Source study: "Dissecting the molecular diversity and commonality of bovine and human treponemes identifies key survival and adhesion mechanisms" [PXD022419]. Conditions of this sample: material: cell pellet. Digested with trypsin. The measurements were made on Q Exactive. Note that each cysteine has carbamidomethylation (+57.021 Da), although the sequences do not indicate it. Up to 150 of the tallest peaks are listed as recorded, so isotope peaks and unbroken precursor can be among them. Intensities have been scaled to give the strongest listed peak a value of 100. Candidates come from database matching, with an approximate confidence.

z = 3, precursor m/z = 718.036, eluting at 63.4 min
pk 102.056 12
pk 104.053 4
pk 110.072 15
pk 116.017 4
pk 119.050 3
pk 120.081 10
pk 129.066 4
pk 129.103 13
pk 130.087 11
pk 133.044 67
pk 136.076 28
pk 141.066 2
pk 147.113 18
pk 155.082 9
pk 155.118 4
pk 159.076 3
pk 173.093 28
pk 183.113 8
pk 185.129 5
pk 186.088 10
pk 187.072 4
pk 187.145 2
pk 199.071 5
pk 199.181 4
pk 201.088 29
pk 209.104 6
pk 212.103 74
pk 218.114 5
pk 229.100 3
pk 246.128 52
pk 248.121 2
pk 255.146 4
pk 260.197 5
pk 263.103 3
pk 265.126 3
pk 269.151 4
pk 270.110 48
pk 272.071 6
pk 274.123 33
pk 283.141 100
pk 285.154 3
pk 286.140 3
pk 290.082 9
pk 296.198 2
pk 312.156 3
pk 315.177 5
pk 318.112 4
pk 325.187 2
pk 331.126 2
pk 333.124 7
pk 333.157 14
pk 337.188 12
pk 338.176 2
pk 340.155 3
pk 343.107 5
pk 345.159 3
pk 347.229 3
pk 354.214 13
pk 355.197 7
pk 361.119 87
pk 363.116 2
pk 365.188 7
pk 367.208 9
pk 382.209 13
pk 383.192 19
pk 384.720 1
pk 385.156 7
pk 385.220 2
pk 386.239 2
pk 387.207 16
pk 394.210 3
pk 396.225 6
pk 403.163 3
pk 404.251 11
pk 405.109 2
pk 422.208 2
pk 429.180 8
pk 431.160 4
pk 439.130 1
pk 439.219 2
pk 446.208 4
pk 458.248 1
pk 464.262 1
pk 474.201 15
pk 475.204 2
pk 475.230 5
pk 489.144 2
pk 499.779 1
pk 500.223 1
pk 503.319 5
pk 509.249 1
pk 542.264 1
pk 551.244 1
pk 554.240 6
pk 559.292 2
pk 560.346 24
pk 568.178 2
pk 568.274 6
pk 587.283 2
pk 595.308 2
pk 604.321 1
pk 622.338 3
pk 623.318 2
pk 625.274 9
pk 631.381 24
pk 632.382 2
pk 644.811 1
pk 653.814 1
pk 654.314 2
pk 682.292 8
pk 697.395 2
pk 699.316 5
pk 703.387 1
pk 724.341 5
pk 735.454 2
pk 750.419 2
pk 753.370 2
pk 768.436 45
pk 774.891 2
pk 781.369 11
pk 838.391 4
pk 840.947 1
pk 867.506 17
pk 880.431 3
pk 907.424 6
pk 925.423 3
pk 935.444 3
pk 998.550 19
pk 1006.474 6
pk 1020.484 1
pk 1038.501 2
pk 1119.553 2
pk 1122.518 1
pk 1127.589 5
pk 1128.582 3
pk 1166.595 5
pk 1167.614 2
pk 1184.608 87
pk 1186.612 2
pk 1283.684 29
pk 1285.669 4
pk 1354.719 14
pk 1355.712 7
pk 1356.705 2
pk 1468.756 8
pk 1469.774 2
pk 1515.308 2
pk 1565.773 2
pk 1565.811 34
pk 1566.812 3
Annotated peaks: 147.113 -> y1+ +K, 260.197 -> y2+ +I, 347.229 -> y3+ +S, 404.251 -> y4+ +G, 503.319 -> y5+ +V, 560.346 -> y6+ +G, 631.381 -> y7+ +A, 768.436 -> y8+ +H, 384.720 -> y8++, 867.506 -> y9+ +V, 998.550 -> y10+ +M, 499.779 -> y10++, 1127.589 -> y11+ +E, 1184.608 -> y12+ +G, 1283.684 -> y13+ +V, 1354.719 -> y14+ +A, 1468.756 -> y15+ +N, 1565.811 -> y16+ +P, 201.088 -> b2+ +AE, 361.119 -> b3+ +C, 474.201 -> b4+ +L, 587.283 -> b5+ +L, 129.103 -> y1-H2O+, 130.087 -> y1-NH3+, 386.239 -> y4-H2O+, 750.419 -> y8-H2O+, 1166.595 -> y12-H2O+, 774.891 -> y16-NH3++, 343.107 -> b3-H2O+, 173.093 -> a2+, 333.124 -> a3+, 446.208 -> a4+, 559.292 -> a5+, 129.066 -> internal AG, 159.076 -> internal GE-CO, 186.088 -> internal NA, 187.072 -> internal GE, 209.104 -> internal HA, 212.103 -> internal PN, 246.128 -> internal CL-CO, 272.071 -> internal EC-H2O, 274.123 -> internal CL, 283.141 -> internal PNA, 285.154 -> internal NAV, 286.140 -> internal VGE, 290.082 -> internal EC, 318.112 -> internal GEM, 325.187 -> internal LPN, 382.209 -> internal PNAV, 385.156 -> internal ECL-H2O, 387.207 -> internal CLL, 396.225 -> internal LPNA, 403.163 -> internal ECL, 568.274 -> internal PNAVGE, 102.056 -> imm E, 104.053 -> imm M, 110.072 -> imm H, 133.044 -> imm C(cam), 475.204 -> b4+ isotope, 632.382 -> y7+ isotope, 1355.712 -> y14+ isotope, 1356.705 -> y14+ 2nd isotope, 1566.812 -> y16+ isotope
What it could be:
  AECLLPNAVGEMVHAGVGSIK, probability 99%
PTMs: only the fixed ones | Elemental formula: C92H154N26O29S2 | Calculated mass: 2151.0816 Da | Share of listed intensity explained: 72% | Cleavages seen: 19 of 20 | Source protein: Nucleotidyl transferase domain-containing protein (FUT82_15020, A0A0B7GYW3) | Residues: 246-266 | Precursor neutral mass: 2151.086 Da | Residues the ladder does not order: A1-E2